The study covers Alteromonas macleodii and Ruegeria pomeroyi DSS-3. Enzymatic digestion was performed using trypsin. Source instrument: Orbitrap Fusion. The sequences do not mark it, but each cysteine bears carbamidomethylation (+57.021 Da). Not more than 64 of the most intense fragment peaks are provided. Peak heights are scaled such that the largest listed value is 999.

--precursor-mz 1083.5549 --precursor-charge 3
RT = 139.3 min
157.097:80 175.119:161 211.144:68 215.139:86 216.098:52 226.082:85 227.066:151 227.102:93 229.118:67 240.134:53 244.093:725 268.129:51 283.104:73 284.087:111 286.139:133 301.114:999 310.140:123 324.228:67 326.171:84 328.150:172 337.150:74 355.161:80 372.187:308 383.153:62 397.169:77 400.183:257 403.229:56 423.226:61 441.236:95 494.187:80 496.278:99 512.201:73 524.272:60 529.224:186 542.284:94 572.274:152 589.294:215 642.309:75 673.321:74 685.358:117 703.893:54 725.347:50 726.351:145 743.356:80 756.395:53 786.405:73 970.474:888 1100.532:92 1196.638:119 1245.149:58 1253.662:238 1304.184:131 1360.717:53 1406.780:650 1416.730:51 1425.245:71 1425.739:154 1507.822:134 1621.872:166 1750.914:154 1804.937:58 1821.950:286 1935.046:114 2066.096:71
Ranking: {"DQGVEITPETLMIAENTPLILPFHGELDR": "near certain"}
Mods: none
Monoisotopic mass: 3247.6435 Da
Matched intensity: 89%
Backbone bonds with an ion: 19 of 28
Protein match: Adenylosuccinate synthetase (purA, Q5LTU4)
Organism: Ruegeria pomeroyi
Observed mass: 3247.643 Da
Order not shown by the fragments: D1-Q2, P8-M12, P18-L19, P22-F23, G25-E26, L27-D28
Ions assigned: 301.11 -> b3 | 970.47 -> y8 | 244.09 -> b2 | 1406.78 -> y12 | 372.19 -> a4 | 1821.95 -> y16 | 400.18 -> b4 | 1253.66 -> y22^2+ | 589.29 -> y5 | 529.22 -> b5 | 328.15 -> int(TPE) | 1621.87 -> y14 | 175.12 -> y1 | 1750.91 -> y15 | 1425.74 -> y25^2+ iso1 | 572.27 -> y5-NH3 | 227.07 -> b2-NH3 | 726.35 -> y6 | 1507.82 -> y13 | 286.14 -> int(GVE) | 1304.18 -> y23^2+ | 310.14 -> int(TPE-H2O) | 1196.64 -> y10 | 685.36 -> int(PETLMI) | 1935.05 -> y17 | 284.09 -> b3-NH3 | 441.24 -> int(EITP) | 542.28 -> y9^2+ | 227.10 -> int(PE) | 215.14 -> int(IT) | 226.08 -> b2-H2O | 743.36 -> b7 | 157.10 -> int(GV) | 642.31 -> b6 | 512.20 -> b5-NH3 | 283.10 -> b3-H2O | 1425.25 -> y25^2+ | 211.14 -> int(PL) | 229.12 -> int(VE) | 324.23 -> int(PLI) | 383.15 -> b4-NH3 | 1804.94 -> y16-NH3 | 1245.15 -> y22-NH3^2+ | 403.23 -> y3 | 703.89 -> y12^2+ | 1360.72 -> y24^2+ | 216.10 -> a2 | 268.13 -> int(GVE-H2O) | 1416.73 -> y25-NH3^2+ | 725.35 -> b7-H2O